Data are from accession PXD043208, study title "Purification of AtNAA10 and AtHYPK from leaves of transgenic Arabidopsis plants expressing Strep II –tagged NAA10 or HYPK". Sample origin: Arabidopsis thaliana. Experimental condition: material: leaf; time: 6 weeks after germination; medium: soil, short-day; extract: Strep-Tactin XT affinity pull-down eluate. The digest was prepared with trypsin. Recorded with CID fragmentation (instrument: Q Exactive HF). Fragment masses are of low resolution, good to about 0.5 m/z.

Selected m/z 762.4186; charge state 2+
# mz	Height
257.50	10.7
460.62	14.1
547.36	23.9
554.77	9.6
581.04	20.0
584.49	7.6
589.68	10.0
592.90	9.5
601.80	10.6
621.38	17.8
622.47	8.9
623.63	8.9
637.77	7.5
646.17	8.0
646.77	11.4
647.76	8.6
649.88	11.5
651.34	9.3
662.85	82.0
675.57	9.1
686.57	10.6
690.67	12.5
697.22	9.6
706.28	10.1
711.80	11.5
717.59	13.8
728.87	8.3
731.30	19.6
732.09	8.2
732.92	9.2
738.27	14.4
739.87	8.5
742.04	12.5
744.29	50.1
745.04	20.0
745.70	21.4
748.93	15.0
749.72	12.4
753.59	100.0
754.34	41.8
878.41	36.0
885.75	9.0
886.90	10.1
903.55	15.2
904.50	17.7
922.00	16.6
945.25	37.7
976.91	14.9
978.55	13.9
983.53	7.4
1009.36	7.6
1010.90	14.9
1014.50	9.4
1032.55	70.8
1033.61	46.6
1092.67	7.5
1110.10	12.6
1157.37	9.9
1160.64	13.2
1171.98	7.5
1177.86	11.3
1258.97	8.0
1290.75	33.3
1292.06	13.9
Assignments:
547.36  y5
581.04  y10^2
621.38  b5
622.47  b5 13C
662.85  y11^2
731.30  b6-H2O
753.59  precursor-H2O^2
754.34  precursor-NH3^2
878.41  b7
903.55  y8
1032.55  y9
1033.61  y9 13C
1160.64  y10
1290.75  b11
ID: LSYKEQEVSLLSK (0.99)
Intensity explained: 46%
Cleavages seen: 7 of 12
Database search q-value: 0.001